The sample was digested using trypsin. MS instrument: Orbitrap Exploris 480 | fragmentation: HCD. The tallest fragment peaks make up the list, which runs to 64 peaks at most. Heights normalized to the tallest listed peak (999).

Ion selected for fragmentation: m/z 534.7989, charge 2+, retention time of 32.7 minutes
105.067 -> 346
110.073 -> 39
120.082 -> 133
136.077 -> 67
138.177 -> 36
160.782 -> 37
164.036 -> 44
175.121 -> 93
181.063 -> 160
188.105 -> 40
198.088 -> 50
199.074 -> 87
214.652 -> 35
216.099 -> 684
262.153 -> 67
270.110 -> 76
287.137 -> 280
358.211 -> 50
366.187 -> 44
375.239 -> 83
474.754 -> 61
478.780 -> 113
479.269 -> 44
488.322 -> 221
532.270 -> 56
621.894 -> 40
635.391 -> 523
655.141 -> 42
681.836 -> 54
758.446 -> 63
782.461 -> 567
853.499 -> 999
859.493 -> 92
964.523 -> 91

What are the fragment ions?
853.499 is y7; 216.099 is b2; 782.461 is y6; 635.391 is y5; 287.137 is b3; 488.322 is y4; 120.082 is immonium F; 175.121 is y1; 964.523 is y8-NH3; 199.074 is b2-NH3; 375.239 is y3; 270.110 is b3-NH3; 262.153 is y2; 198.088 is b2-H2O; 358.211 is y3-NH3; 479.269 is int. AFFL; 188.105 is a2

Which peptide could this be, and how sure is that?
#1 SQAFFLLSR - 0.99

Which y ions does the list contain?
y1, y2, y3, y4, y5, y6 and y7.